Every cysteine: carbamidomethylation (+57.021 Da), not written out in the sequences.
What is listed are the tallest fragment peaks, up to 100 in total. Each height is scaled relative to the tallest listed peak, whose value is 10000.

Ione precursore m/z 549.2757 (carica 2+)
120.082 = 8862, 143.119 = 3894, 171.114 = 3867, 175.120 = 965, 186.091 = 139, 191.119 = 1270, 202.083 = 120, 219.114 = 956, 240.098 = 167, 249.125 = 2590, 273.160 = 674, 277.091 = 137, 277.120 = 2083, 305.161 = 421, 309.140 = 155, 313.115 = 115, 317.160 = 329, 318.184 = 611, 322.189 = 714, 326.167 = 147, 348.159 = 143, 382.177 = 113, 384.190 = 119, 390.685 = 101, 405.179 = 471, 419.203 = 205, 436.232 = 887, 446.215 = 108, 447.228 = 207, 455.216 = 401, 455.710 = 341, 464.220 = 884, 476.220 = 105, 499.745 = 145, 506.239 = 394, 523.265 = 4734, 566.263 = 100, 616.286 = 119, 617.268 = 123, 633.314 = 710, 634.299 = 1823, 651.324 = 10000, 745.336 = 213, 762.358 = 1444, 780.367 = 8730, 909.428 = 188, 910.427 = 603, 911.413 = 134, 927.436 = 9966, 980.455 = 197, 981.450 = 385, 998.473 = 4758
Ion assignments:
175.12 y1 +R
322.19 y2 +F
436.23 y3 +N
523.27 y4 +S
651.32 y5 +Q
326.17 y5++
780.37 y6 +E
390.69 y6++
927.44 y7 +F
464.22 y7++
998.47 y8 +A
499.75 y8++
171.11 b2 +VA
318.18 b3 +F
447.23 b4 +E
305.16 y2-NH3
419.20 y3-NH3
506.24 y4-NH3
633.31 y5-H2O
634.30 y5-NH3
317.16 y5-H2O++
762.36 y6-H2O
382.18 y6-NH3++
909.43 y7-H2O
455.22 y7-H2O++
455.71 y7-NH3++
980.46 y8-H2O
981.45 y8-NH3
143.12 a2
191.12 internal AF-CO
202.08 internal SN
219.11 internal AF
249.13 internal FE-CO
277.12 internal FE
348.16 internal AFE
405.18 internal FEQ
476.22 internal AFEQ
120.08 Imm-F
Shortlist: {"VAFEQSNFR": "very strong"}
Formula: C49H72N14O15; Calculated mass: 1096.5302 Da; Precursor error: +6.1 ppm; Share of listed intensity explained: 96%; Organism: Homo sapiens; Precursor neutral mass: 1096.537 Da

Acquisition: Sample origin: Homo sapiens. The fragments were produced by HCD.